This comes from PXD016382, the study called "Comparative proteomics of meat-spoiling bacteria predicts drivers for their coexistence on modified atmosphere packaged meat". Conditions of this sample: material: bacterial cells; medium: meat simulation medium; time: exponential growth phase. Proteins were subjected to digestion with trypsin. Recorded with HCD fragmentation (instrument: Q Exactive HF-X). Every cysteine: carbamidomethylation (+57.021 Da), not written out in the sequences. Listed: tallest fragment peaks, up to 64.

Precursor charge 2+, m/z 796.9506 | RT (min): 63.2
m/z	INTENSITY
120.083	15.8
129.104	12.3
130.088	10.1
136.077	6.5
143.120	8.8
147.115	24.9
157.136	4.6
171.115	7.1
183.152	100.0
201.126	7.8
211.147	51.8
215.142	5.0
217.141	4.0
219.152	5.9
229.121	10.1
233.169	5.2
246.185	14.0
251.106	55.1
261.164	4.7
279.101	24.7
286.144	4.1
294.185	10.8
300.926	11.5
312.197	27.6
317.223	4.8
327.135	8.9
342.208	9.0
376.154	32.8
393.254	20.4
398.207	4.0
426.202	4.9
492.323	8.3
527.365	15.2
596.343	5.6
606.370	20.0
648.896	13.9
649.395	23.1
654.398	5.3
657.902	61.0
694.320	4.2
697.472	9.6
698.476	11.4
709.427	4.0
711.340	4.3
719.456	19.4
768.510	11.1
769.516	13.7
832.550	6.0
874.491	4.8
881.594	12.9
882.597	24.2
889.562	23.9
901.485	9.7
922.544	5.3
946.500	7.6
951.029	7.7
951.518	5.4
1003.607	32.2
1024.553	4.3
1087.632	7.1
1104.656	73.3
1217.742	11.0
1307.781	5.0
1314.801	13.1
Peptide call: DYPITNGLINVFVK - 0.99
Molecular formula: C75H117N17O21 | Mass error: +16.1 ppm | Intensity explained: 69% | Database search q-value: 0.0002 | Measured neutral mass: 1591.887 Da
Identified fragments:
ion	m/z
y1	147.115
y2	246.185
y3	393.254
y4	492.323
y5	606.370
y6	719.456
y8	889.562
y9	1003.607
y10	1104.656
y11	1217.742
y12	1314.801
y12++	657.902
b2	279.101
b3	376.154
y1-H2O	129.104
y1-NH3	130.088
y10-NH3	1087.632
y12-H2O++	648.896
a2	251.106
internal-PI-CO	183.152
internal-PI	211.147
internal-IT	215.142
internal-PIT-H2O	294.185
internal-PIT	312.197
F immonium	120.083
Y immonium	136.077
Probable co-eluting peptide: GIDPDNVLAGLPIGIK, charge 2, m/z 796.47; its peaks: b2 171.115, b3 286.144, y3 317.223, y5 527.365, y7 697.472, b7 711.340, y8 768.510, y9 881.594